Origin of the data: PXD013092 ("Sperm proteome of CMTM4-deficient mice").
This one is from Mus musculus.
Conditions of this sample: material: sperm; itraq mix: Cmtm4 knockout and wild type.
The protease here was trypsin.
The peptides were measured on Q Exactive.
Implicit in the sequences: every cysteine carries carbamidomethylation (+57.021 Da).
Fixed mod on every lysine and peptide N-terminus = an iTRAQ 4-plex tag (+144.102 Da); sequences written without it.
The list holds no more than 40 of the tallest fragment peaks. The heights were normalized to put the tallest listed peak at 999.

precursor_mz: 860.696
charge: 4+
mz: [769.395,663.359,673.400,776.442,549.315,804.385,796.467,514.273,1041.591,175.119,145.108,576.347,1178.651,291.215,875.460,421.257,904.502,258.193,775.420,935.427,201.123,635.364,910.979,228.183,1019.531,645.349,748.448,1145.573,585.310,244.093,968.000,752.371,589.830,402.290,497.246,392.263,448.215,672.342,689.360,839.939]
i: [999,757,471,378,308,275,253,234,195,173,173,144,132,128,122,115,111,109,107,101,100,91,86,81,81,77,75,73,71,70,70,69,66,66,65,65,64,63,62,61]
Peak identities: 175.119 is y1, 514.273 is y5, 585.310 is y6, 672.342 is y7, 769.395 is y8, 1041.591 is y9, 1178.651 is y10, 589.830 is y10^2, 775.420 is y14^2, 839.939 is y15^2, 875.460 is y16^2, 910.979 is y17^2, 968.000 is y18^2, 258.193 is b1, 421.257 is b2, 549.315 is b3, 663.359 is b4, 776.442 is b5, 904.502 is b6, 1019.531 is b7, 497.246 is y5-17, 752.371 is y8-17, 645.349 is b4-18, 1145.573 is b9-18, 635.364 is a4, 748.448 is a5, 201.123 is SL internal, 244.093 is QD internal, 145.108 is intact tag
Ranked matches:
1. IYQNIQDGSLDLNAAESGVQHKPSAPQGGR at M+1, 0.70
2. IYQNIQDGSLDLDAAESGVQHKPSAPQGGR, 0.20
More than one peptide fits the precursor and some of the fragments.